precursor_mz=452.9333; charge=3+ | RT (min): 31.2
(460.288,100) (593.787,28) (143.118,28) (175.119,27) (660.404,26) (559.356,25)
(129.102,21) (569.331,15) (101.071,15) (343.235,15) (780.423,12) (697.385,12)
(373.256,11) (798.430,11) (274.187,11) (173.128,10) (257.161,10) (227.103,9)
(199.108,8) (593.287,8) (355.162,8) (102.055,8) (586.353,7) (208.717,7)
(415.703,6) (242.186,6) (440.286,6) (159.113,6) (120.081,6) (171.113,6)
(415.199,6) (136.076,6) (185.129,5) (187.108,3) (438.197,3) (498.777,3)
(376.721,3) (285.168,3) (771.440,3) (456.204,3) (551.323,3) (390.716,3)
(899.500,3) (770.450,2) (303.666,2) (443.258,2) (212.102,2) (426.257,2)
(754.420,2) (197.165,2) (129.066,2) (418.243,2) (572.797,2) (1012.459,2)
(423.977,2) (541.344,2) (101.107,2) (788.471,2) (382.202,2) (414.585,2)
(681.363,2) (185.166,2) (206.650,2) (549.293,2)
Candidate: KLTPEQTVSVVR
Confidence in the match: very strong, 99%
Mods: none
Molecular formula: C59H105N17O19
Monoisotopic mass: 1355.7773 Da
Measured neutral mass: 1355.778 Da
Order not fixed by the main ion series: K1-L2
Fragment matches:
y_1+ +R 175.119
y_2+ +V 274.187
y_3+ +V 373.256
y_4+ +S 460.288
y_5+ +V 559.356
y_6+ +T 660.404
b_2+ +KL 242.186
b_3+ +T 343.235
b_4+ +P 440.286
b_5+ +E 569.331
b_5++ 285.168
b_6+ +Q 697.385
b_7+ +T 798.430
y_2-NH3+ 257.161
y_4-NH3+ 443.258
y_5-H2O+ 541.344
y_7-H2O+ 770.450
y_7-NH3+ 771.440
y_8-H2O+ 899.500
y_9-H2O++ 498.777
b_5-H2O+ 551.323
b_7-H2O+ 780.423
b_7-H2O++ 390.716
a_1+ 101.107
int. VS-CO 159.113
int. TP-CO 171.113
int. VS 187.108
int. TP 199.108
int. PE 227.103
int. PEQ 355.162
imm. Q 101.071
imm. E 102.055

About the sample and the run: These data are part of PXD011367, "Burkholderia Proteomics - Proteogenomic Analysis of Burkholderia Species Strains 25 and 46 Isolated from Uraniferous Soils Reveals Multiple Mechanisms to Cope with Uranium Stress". Sample: Burkholderia sp. H5.7(2011). Sample conditions: strain: SRS-46; genome: SAMN08567954; material: cells; treatment: uranyl nitrate; dose: 1000 µM uranium; time: 1 day; medium: 4 M medium with 0.04% yeast extract. Enzyme: trypsin. Analysis was carried out on Q Exactive.